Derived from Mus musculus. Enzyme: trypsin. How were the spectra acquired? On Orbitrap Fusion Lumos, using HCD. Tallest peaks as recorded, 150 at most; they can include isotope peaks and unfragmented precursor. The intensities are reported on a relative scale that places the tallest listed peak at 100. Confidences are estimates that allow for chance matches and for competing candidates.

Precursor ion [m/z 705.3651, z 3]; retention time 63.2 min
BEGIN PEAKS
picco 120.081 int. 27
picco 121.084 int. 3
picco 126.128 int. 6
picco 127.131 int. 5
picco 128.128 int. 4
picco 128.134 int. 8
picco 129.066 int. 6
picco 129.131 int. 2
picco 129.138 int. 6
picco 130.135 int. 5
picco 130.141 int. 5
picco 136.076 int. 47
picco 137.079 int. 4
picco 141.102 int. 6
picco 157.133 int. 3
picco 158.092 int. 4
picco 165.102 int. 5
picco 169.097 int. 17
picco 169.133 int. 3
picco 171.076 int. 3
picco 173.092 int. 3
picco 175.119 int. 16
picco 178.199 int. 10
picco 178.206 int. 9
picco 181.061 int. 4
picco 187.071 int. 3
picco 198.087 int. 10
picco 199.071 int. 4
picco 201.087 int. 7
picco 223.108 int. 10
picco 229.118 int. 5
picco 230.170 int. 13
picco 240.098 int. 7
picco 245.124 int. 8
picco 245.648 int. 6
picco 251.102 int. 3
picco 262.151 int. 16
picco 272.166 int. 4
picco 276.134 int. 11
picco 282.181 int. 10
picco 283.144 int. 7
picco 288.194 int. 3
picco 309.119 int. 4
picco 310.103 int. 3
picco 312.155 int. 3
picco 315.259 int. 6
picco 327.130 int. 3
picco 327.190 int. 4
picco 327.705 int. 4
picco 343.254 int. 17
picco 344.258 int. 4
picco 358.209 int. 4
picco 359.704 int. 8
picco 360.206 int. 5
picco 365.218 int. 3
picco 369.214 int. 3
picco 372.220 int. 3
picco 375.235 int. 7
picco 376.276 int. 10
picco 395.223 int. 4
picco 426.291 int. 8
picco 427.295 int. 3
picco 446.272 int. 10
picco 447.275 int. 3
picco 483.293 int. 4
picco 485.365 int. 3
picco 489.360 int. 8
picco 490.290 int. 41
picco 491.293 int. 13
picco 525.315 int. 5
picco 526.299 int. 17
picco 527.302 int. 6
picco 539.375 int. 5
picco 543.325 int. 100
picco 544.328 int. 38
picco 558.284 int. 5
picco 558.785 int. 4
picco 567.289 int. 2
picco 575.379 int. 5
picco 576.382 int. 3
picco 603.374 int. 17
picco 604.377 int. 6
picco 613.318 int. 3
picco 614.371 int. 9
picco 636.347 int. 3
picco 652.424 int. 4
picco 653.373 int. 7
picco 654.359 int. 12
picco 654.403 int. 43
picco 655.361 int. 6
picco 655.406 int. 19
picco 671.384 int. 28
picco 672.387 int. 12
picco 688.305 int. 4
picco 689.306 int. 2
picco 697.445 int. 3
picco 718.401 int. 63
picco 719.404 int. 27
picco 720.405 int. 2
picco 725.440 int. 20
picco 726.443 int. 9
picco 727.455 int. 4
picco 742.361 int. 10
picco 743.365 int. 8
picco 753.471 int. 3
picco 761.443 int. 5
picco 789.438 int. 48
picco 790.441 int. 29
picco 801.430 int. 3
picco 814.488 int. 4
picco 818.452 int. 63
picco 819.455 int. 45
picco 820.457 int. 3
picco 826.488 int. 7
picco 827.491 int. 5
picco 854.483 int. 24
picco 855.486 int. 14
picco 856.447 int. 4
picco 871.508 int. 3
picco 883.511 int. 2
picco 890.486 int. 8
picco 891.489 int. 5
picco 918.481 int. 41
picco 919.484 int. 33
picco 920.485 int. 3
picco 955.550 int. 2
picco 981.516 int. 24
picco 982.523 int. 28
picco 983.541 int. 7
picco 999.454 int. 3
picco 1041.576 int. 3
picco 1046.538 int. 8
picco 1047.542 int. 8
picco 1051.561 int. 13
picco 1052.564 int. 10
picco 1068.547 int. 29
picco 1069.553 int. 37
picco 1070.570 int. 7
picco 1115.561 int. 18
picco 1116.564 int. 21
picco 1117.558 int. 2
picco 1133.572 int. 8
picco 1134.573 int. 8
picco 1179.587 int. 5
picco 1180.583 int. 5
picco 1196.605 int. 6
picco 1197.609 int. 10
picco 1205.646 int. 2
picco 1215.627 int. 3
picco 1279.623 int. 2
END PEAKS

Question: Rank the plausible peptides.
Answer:
  [TMT6plex]-LM[Oxidation]IDAEQSYFQPAISR [0.99]

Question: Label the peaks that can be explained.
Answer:
y1: 175.12
y2: 262.15
y3: 375.24
y4: 446.27
y5: 543.33
y5^2: 272.17
y6: 671.38
y7: 818.45
y8: 981.52
y9: 1068.55
y10: 1196.61
b1: 343.25
b2: 490.29
b3: 603.37
b4: 718.40
b5: 789.44
b6: 918.48
b7: 1046.54
b8: 1133.57
y1-17: 158.09
y2-17: 245.12
y3-17: 358.21
y5-18: 525.32
y5-17: 526.30
y6-18: 653.37
y6-17: 654.36
y6-18^2: 327.19
y7-17: 801.43
y10-17: 1179.59
b2-64: 426.29
b3-64: 539.38
b4-64: 654.40
b5-64: 725.44
b6-64: 854.48
b8-18: 1115.56
a1: 315.26
a3: 575.38
a5: 761.44
a6: 890.49
internal PA-28: 141.10
internal PA: 169.10
internal AE-28: 173.09
internal DA: 187.07
internal AE: 201.09
internal SY-28: 223.11
internal ID: 229.12
internal SY: 251.10
internal FQ: 276.13
internal PAI: 282.18
internal PAIS: 369.21
F immonium: 120.08
Y immonium: 136.08
whole tag: 230.17
reporter ion: 126.13
reporter ion: 127.13
reporter ion: 128.13
reporter ion: 128.13
reporter ion: 129.13
reporter ion: 129.14
reporter ion: 130.14
reporter ion: 130.14
F immonium 13C: 121.08
Y immonium 13C: 137.08
b1 13C: 344.26
b2-64 13C: 427.30
y4 13C: 447.28
b2 13C: 491.29
y5-17 13C: 527.30
y5 13C: 544.33
a3 13C: 576.38
b3 13C: 604.38
y6-17 13C: 655.36
b4-64 13C: 655.41
y6 13C: 672.39
b4 13C: 719.40
b4 13C2: 720.41
b5-64 13C: 726.44
b5 13C: 790.44
y7 13C: 819.46
y7 13C2: 820.46
b6-64 13C: 855.49
a6 13C: 891.49
b6 13C: 919.48
b6 13C2: 920.49
y8 13C: 982.52
b7 13C: 1047.54
y9 13C: 1069.55
b8-18 13C: 1116.56
b8-18 13C2: 1117.56
b8 13C: 1134.57
y10-17 13C: 1180.58
Probable second peptide in the scan: [TMT6plex]-VLGDLSSEDGC[Carbamidomethyl]TYLK[TMT6plex] [z=3] - y1 376.28, y2 489.36, b4 614.37, y3 652.42, b5 727.46, y4 753.47, b6 814.49